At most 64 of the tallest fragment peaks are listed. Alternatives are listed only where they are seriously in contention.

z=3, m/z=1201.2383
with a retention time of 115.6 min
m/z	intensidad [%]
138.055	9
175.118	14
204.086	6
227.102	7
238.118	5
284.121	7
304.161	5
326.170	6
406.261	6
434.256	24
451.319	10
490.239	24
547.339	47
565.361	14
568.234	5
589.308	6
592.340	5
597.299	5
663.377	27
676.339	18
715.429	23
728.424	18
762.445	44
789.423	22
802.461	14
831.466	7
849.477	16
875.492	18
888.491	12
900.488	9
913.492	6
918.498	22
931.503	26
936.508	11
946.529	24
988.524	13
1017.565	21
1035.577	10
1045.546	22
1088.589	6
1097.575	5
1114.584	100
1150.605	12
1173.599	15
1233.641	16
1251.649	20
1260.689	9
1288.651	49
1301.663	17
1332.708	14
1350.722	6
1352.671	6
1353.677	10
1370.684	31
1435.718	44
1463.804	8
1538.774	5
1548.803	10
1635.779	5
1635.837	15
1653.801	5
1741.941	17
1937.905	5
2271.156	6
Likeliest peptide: [TMTpro]-ELPASEGGAGQS[Phospho]PADSGASLFSSPEVLSVWER
ID confidence: 95%
Runners-up: [TMTpro]-ELPASEGGAGQSPADS[Phospho]GASLFSSPEVLSVWER (prob. 5%)
Modifications: a TMTpro tag on the N-terminus and phosphorylation on S12
Chemical formula: C147[13C]7H239N38[15N]2O57P
Theoretical neutral mass: 3600.6946 Da
Precursor error: -0.4 ppm
Bond coverage: 21 of 31
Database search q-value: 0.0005
Organism: Rattus norvegicus
Order taken from the database: P3-A4, A9-G10, S12-A18, P24-E25
Interpreted peaks for the first candidate:
- y9, 1114.584
- y11, 1288.651
- b2, 547.339
- y12, 1435.718
- b12-H3PO4, 1370.684
- b6, 931.503
- y3, 490.239
- b1, 434.256
- b4, 715.429
- y6, 789.423
- b8, 1045.546
- y5, 676.339
- b11, 1301.663
- y14, 1635.837
- b10, 1173.599
- y1, 175.118
- b5, 802.461
- b7, 988.524
- y7, 888.491
- y13, 1548.803
- int(PAD), 284.121
- int(PE), 227.102
- y4, 589.308
- int(PEV), 326.170
- a1, 406.261
- b6-H2O, 913.492
- y2, 304.161
- b15-H3PO4, 1653.801
- b14-H3PO4, 1538.774

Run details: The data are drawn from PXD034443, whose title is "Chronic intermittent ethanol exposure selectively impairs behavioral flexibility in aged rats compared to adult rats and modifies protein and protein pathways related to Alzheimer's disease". Sample species: Rattus norvegicus. Experimental condition: material: hippocampus; time: aged (70 weeks old at start); extract: phosphopeptide enrichment; tmt mix: ethanol gavage and water gavage rats; fraction: 11. Peptides were generated by digestion with trypsin. Measured on Q Exactive HF.